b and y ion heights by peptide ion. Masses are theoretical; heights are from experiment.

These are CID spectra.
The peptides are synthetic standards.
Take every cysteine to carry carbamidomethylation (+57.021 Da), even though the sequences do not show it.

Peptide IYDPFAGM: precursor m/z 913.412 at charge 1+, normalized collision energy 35
m=277.155 i=1 [b2],
m=278.117 i=1 [y3],
m=392.182 i=2 [b3],
m=425.185 i=2 [y4],
m=489.234 i=1 [b4],
m=522.238 i=82 [y5],
m=636.303 i=13 [b5],
m=637.265 i=35 [y6],
m=707.340 i=100 [b6],
m=764.361 i=46 [b7],
m=800.328 i=2 [y7]

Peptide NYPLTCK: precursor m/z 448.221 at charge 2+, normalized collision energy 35
m=147.113 i=1 [y1],
m=261.141 i=1 [y4++],
m=278.114 i=100 [b2],
m=307.143 i=1 [y2],
m=375.166 i=6 [b3],
m=408.191 i=1 [y3],
m=488.250 i=1 [b4],
m=521.275 i=1 [y4],
m=589.298 i=1 [b5],
m=618.328 i=90 [y5],
m=749.329 i=1 [b6],
m=781.391 i=1 [y6]

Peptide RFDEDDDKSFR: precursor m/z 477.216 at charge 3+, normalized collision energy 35
m=175.119 i=5 [y1],
m=210.106 i=1 [b3++],
m=269.161 i=23 [y4++],
m=304.177 i=3 [b2],
m=322.187 i=8 [y2],
m=326.674 i=100 [y5++],
m=332.140 i=1 [b5++],
m=384.188 i=50 [y6++],
m=409.219 i=67 [y3],
m=419.204 i=27 [b3],
m=441.701 i=21 [y7++],
m=447.167 i=1 [b7++],
m=506.223 i=16 [y8++],
m=511.215 i=2 [b8++],
m=537.314 i=8 [y4],
m=548.246 i=17 [b4],
m=554.731 i=2 [b9++],
m=563.736 i=2 [y9++],
m=628.265 i=2 [b10++],
m=637.270 i=4 [y10++],
m=652.341 i=5 [y5],
m=663.273 i=37 [b5],
m=767.368 i=2 [y6],
m=778.300 i=59 [b6],
m=882.395 i=1 [y7],
m=893.327 i=18 [b7],
m=1011.438 i=1 [y8],
m=1021.422 i=1 [b8],
m=1126.465 i=1 [y9],
m=1273.533 i=1 [y10]

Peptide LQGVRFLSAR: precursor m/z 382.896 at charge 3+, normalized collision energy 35
m=167.098 i=1 [y3++],
m=175.119 i=1 [y1],
m=242.150 i=10 [b2],
m=246.156 i=1 [y2],
m=297.174 i=1 [y5++],
m=299.171 i=1 [b3],
m=333.188 i=2 [y3],
m=351.208 i=1 [b6++],
m=375.224 i=1 [y6++],
m=398.240 i=1 [b4],
m=407.750 i=1 [b7++],
m=424.759 i=2 [y7++],
m=446.272 i=1 [y4],
m=451.266 i=1 [b8++],
m=453.269 i=100 [y8++],
m=486.785 i=1 [b9++],
m=517.299 i=29 [y9++],
m=554.341 i=1 [b5],
m=593.341 i=1 [y5],
m=701.409 i=1 [b6],
m=749.442 i=1 [y6],
m=814.493 i=1 [b7]

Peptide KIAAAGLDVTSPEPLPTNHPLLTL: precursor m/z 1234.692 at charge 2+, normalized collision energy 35
m=384.261 i=3 [b4],
m=455.298 i=5 [b5],
m=512.319 i=3 [b6],
m=556.370 i=13 [y5],
m=625.403 i=12 [b7],
m=627.340 i=1 [b13++],
m=693.429 i=5 [y6],
m=732.409 i=1 [b15++],
m=740.430 i=32 [b8],
m=807.472 i=4 [y7],
m=815.446 i=1 [y15++],
m=831.459 i=1 [b17++],
m=839.499 i=27 [b9],
m=888.481 i=1 [b18++],
m=908.520 i=1 [y8],
m=922.494 i=7 [y17++],
m=940.546 i=28 [b10],
m=957.010 i=13 [b19++],
m=1005.536 i=72 [b20++],
m=1005.573 i=72 [y9],
m=1007.546 i=2 [y19++],
m=1027.578 i=54 [b11],
m=1043.065 i=1 [y20++],
m=1062.078 i=27 [b21++],
m=1078.583 i=2 [y21++],
m=1114.102 i=2 [y22++],
m=1118.620 i=75 [b22++],
m=1118.657 i=75 [y10],
m=1124.631 i=4 [b12],
m=1169.144 i=38 [b23++],
m=1170.644 i=6 [y23++],
m=1215.710 i=44 [y11],
m=1253.674 i=25 [b13],
m=1344.752 i=3 [y12],
m=1350.726 i=1 [b14],
m=1441.805 i=100 [y13],
m=1463.810 i=60 [b15],
m=1528.837 i=52 [y14],
m=1560.863 i=1 [b16],
m=1629.885 i=53 [y15],
m=1661.911 i=4 [b17],
m=1728.953 i=43 [y16],
m=1775.954 i=9 [b18],
m=1843.980 i=22 [y17],
m=1913.013 i=32 [b19],
m=1957.064 i=4 [y18]

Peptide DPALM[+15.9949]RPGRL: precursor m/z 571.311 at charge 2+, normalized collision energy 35
m=213.087 i=1 [b2],
m=284.124 i=1 [b3],
m=288.203 i=1 [y2],
m=345.224 i=1 [y3],
m=350.676 i=1 [b6++],
m=373.211 i=1 [y6++],
m=397.208 i=1 [b4],
m=399.202 i=1 [b7++],
m=429.753 i=1 [y7++],
m=442.277 i=1 [y4],
m=465.271 i=1 [y8++],
m=505.764 i=2 [b9++],
m=513.797 i=100 [y9++],
m=544.244 i=1 [b5],
m=598.378 i=1 [y5],
m=700.345 i=1 [b6],
m=745.414 i=1 [y6],
m=797.397 i=1 [b7],
m=854.419 i=1 [b8],
m=858.498 i=1 [y7],
m=929.535 i=1 [y8],
m=1010.520 i=1 [b9],
m=1026.588 i=1 [y9]